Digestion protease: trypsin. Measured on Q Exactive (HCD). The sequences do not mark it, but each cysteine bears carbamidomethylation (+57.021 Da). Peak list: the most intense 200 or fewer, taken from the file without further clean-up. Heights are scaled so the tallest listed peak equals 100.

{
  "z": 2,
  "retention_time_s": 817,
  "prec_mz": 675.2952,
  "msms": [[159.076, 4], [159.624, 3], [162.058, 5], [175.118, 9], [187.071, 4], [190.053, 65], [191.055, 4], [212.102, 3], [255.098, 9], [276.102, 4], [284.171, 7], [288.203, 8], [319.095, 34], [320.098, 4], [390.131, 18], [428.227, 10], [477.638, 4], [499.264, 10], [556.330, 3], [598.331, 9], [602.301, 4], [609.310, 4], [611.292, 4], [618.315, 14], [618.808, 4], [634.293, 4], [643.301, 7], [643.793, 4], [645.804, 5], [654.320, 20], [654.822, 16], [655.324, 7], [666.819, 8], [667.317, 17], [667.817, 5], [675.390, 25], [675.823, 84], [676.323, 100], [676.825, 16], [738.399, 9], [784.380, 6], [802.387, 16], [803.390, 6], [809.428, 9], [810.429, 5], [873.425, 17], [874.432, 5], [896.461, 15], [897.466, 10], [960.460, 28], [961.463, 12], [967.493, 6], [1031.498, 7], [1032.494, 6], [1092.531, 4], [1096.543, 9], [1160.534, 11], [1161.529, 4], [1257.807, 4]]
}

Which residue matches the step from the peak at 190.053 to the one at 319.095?
Subtraction gives 129.042, which matches the residue mass of glutamate (E) (129.043).

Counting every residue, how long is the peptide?
A total of 13 residues.

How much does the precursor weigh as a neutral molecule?
Subtract 1.00728 from the m/z and multiply the result by 2: 1348.576 Da.

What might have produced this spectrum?
[+42.0106]-M[+15.9949]EASAGM[+15.9949]VAGSHK 99%

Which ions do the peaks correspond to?
* 159.076 = int(AS)
* 162.058 = a1+
* 190.053 = b1+
* 191.055 = b1+ 13C
* 255.098 = b2-CH4SO+
* 276.102 = int(AGM[+15.9949])
* 284.171 = y2+
* 319.095 = b2+
* 320.098 = b2+ 13C
* 390.131 = b3+
* 428.227 = y4+
* 499.264 = y5+
* 598.331 = y6+
* 784.380 = y8-H2O+
* 802.387 = y8+
* 803.390 = y8+ 13C
* 809.428 = y9-CH4SO+
* 810.429 = y9-CH4SO+ 13C
* 873.425 = y9+
* 874.432 = y9+ 13C
* 896.461 = y10-CH4SO+
* 897.466 = y10-CH4SO+ 13C
* 960.460 = y10+
* 961.463 = y10+ 13C
* 967.493 = y11-CH4SO+
* 1031.498 = y11+
* 1032.494 = y11+ 13C
* 1096.543 = y12-CH4SO+
* 1160.534 = y12+
* 1161.529 = y12+ 13C

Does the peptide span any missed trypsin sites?
No.

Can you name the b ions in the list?
b1, b2 and b3.

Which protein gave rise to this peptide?
Cellulose synthase (LOC104219343, A0A1U7VPJ1, Nicotiana sylvestris), residues 1 to 13 (not unique: other genes encoding it, 4).